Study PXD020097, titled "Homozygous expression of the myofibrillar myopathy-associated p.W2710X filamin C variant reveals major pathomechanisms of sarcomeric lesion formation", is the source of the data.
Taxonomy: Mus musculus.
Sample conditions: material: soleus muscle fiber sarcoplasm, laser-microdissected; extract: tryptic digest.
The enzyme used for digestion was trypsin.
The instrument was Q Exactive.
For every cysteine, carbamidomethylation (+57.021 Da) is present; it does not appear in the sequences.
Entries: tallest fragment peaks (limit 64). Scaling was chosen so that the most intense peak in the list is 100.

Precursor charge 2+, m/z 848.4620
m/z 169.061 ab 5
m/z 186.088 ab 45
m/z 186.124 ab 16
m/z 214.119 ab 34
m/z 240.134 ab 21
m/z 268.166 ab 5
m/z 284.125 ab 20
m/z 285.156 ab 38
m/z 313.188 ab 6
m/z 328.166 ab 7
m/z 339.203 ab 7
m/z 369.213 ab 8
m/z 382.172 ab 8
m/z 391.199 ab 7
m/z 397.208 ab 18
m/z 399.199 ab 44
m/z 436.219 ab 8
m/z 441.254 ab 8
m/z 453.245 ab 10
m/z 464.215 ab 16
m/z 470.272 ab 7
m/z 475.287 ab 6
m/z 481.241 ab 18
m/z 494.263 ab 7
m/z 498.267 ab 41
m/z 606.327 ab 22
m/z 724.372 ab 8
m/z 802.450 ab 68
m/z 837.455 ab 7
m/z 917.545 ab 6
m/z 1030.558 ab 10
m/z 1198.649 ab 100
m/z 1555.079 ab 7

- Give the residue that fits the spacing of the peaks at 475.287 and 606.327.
  Difference 131.040, in line with methionine (M) (residue mass 131.040).

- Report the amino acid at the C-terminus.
  Lysine (K)

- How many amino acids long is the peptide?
  Peptide length = 16 residues.

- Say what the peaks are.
  y4: 475.287
y5: 606.327
y7: 802.450
y9: 1030.558
y11: 1198.649
b2: 186.088
b3: 285.156
b4: 399.199
b5: 498.267
b2-NH3: 169.061
b4-NH3: 382.172
b5-NH3: 481.241
a5: 470.272
int(NV-CO): 186.124
int(NV): 214.119
int(VPA): 268.166
int(PAD): 284.125
int(VNV): 313.188
int(PVM): 328.166
int(PADI): 397.208
int(IPVM): 441.254
int(PADIP): 494.263

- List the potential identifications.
  ANVNVPADIPVMLQSK [very high, 99%]

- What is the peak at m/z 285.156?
  Ion: b3. m/z: 285.156. Corresponds to the first 3 residues (ANV), charge 1+.